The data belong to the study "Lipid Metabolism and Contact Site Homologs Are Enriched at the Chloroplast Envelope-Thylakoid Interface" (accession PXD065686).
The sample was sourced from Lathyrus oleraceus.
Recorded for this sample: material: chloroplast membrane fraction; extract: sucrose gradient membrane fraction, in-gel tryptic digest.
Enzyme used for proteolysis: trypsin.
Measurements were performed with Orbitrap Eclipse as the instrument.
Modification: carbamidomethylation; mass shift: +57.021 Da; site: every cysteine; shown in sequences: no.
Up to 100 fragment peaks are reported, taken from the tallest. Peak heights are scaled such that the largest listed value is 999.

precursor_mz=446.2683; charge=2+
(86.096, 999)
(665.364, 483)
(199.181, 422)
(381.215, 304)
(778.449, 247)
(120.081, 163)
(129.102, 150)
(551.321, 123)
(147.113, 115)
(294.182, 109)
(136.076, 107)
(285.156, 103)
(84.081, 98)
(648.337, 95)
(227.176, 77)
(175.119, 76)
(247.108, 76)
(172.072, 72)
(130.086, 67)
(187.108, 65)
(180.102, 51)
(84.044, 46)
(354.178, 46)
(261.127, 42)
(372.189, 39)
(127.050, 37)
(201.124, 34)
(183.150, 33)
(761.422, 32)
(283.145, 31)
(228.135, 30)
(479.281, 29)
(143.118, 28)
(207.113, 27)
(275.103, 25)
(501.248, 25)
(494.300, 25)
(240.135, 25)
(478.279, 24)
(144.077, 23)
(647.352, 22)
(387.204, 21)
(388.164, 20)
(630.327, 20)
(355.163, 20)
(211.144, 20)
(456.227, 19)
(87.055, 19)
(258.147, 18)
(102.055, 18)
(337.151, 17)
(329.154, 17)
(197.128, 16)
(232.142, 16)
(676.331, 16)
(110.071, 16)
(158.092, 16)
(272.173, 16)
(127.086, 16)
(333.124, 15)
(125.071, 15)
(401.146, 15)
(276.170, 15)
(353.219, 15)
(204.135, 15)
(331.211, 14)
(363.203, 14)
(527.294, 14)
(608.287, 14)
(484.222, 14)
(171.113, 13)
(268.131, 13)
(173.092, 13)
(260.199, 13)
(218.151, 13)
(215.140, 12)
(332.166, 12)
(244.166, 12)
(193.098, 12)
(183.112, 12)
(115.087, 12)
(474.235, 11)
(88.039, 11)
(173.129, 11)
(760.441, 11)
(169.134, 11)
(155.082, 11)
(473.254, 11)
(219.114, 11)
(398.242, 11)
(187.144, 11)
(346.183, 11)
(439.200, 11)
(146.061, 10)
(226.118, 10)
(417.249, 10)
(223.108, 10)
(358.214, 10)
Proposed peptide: ILNGISFK
Certainty: 0.99
Close rivals: none
Modifications: none | Theoretical neutral mass: 890.5226 Da | Mass error: -0.6 ppm | Share of listed intensity explained: 74% | Backbone bonds with an ion: 7 of 7 | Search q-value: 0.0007 | Organism: Pisum sativum | Neutral mass: 890.522 Da | Order taken from the database: none
Peak assignments: 84.08 imm(K-NH3) | 86.10 imm(L/I) | 87.06 imm(N) | 120.08 imm(F) | 129.10 y1-H2O | 130.09 y1-NH3 | 143.12 internal-GI-CO | 144.08 internal-NG-CO | 147.11 y1 | 171.11 internal-GI | 172.07 internal-NG | 173.13 internal-IS-CO | 183.11 internal-IS-H2O | 199.18 a2 | 201.12 internal-IS | 227.18 b2 | 228.14 internal-LN | 240.14 internal-GIS-H2O | 258.15 internal-GIS | 276.17 y2-H2O | 285.16 internal-LNG | 294.18 y2 | 363.20 y3-H2O | 372.19 internal-NGIS | 381.22 y3 | 398.24 b4 | 494.30 y4 | 551.32 y5 | 647.35 y6-H2O | 648.34 y6-NH3 | 665.36 y6 | 760.44 y7-H2O | 761.42 y7-NH3 | 778.45 y7